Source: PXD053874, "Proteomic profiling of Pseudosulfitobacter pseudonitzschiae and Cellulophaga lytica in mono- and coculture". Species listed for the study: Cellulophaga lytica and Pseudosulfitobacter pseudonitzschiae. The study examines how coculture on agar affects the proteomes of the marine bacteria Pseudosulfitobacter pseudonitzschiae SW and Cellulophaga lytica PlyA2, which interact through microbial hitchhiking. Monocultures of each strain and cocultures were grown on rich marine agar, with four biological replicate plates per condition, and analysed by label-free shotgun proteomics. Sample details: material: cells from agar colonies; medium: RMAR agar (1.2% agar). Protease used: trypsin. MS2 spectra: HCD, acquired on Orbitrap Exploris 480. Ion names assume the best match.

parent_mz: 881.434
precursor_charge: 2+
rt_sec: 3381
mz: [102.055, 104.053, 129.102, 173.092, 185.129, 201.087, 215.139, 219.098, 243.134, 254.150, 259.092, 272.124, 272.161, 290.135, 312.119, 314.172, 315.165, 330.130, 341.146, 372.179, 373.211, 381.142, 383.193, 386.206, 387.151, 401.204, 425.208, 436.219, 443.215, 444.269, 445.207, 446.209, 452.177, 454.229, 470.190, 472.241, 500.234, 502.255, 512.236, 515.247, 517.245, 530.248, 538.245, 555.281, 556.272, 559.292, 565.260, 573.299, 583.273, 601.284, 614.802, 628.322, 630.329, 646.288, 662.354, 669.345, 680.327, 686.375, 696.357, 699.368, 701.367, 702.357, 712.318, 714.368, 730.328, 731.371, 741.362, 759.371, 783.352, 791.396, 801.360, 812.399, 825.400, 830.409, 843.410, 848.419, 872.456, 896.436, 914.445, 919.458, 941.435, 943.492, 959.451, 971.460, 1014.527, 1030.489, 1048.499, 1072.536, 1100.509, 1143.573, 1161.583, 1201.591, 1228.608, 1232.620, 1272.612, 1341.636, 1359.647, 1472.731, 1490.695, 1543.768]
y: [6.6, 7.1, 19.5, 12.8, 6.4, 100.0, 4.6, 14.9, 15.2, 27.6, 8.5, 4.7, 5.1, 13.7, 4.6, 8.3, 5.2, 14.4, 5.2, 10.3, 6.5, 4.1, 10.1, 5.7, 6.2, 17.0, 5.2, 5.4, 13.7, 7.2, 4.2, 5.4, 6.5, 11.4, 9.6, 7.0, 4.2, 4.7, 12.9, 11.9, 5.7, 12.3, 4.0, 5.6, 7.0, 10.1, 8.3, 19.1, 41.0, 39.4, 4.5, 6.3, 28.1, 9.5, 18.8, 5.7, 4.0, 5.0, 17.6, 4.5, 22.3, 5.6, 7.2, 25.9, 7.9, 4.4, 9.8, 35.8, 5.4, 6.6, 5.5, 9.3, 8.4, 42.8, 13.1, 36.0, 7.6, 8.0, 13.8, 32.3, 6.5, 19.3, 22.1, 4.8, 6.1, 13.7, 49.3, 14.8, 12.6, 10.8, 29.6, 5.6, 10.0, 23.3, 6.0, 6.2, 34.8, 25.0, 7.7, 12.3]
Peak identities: 102.055 is imm. E, 104.053 is imm. M, 185.129 is internal AI, 201.087 is y2-H2O, 215.139 is internal TI, 219.098 is y2, 243.134 is internal IE, 254.150 is b3-H2O, 259.092 is internal EE, 272.124 is y3-H2O, 272.161 is b3, 290.135 is y3, 312.119 is internal EEA-H2O, 314.172 is internal EAI, 315.165 is internal GEK, 330.130 is internal EEA, 372.179 is internal IEE, 373.211 is a4, 383.193 is b4-H2O, 386.206 is internal AGEK, 387.151 is internal EAGE, 401.204 is b4, 443.215 is internal IEEA, 446.209 is internal GEKM, 502.255 is a5, 512.236 is b5-H2O, 530.248 is b5, 583.273 is b6-H2O, 601.284 is b6, 614.802 is b12 2+, 662.354 is y6, 680.327 is b13 2+, 686.375 is a7, 696.357 is b7-H2O, 714.368 is b7, 791.396 is y7, 825.400 is b8-H2O, 830.409 is y8-H2O, 843.410 is b8, 848.419 is y8, 896.436 is b9-H2O, 914.445 is b9, 919.458 is y9, 971.460 is b10, 1030.489 is y10-H2O, 1048.499 is y10, 1100.509 is b11, 1143.573 is y11-H2O, 1161.583 is y11, 1228.608 is b12, 1232.620 is y12, 1341.636 is b13-H2O, 1359.647 is b13, 1472.731 is b14, 1490.695 is y14, 1543.768 is b15
Best match: GTIEEAIEAGEKMLAEA
Probability: 99%
PTMs: none | Calculated mass: 1760.8502 Da | Explained intensity: 68% | Bond coverage: 13 of 16 | From protein: ATP synthase subunit beta (atpD, F0RER9) | Taxon: Cellulophaga lytica | Observed mass: 1760.853 Da